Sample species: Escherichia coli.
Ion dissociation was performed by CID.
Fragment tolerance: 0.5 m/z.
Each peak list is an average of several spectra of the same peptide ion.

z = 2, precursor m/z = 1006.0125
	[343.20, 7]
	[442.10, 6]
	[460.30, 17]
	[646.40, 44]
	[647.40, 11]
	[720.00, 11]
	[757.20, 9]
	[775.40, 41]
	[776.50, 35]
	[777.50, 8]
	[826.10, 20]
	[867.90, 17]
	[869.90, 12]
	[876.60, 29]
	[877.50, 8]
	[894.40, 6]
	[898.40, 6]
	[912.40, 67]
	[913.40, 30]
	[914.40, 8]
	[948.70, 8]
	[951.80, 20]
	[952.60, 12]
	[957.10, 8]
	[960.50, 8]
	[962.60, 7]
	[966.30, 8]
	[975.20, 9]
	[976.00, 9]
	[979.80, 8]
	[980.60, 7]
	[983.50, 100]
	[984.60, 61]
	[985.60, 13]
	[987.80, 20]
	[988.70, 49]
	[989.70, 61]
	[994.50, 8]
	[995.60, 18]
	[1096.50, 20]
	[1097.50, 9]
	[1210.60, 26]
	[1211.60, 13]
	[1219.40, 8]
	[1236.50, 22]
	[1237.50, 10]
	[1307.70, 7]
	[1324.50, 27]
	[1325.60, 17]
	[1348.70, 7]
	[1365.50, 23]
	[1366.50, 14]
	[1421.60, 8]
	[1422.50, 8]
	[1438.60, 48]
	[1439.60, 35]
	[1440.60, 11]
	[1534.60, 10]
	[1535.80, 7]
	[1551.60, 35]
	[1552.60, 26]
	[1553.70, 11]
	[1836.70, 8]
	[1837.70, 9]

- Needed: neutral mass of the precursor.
  Neutral mass: 2010.010 Da; formula: (m/z − 1.00728) × 2.

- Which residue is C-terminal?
  Arginine (R).

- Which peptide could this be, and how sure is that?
  VC[Carbamidomethyl]TVINNNIAHEWTLAR
ID confidence: 0.99

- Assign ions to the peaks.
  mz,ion
983.50,y8
912.40,y7
984.60,y8 iso1
1438.60,y12
646.40,y5
775.40,y6
1439.60,y12 iso1
1551.60,y13 or b13
913.40,y7 iso1
876.60,y15++
1324.50,y11
1210.60,y10
1365.50,b12
1236.50,b11
826.10,y14++
1096.50,y9
460.30,y4
1325.60,y11 iso1
1366.50,b12 iso1
1211.60,y10 iso1
647.40,y5 iso1
720.00,y12++
1534.60,b13-NH3
1237.50,b11 iso1
1097.50,y9 iso1
1837.70,b16 iso1
757.20,y6-H2O
1836.70,b16
1219.40,b11-NH3
1422.50,y12-NH3 iso1
1421.60,y12-NH3
966.30,y8-NH3
343.20,b3-H2O
1348.70,b12-NH3
1307.70,y11-NH3
894.40,y7-H2O
898.40,b8-NH3
442.10,b4-H2O

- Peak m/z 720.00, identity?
  The peak at m/z 720.00 is y12++: the last 12 residues (NNNIAHEWTLAR), charge 2+.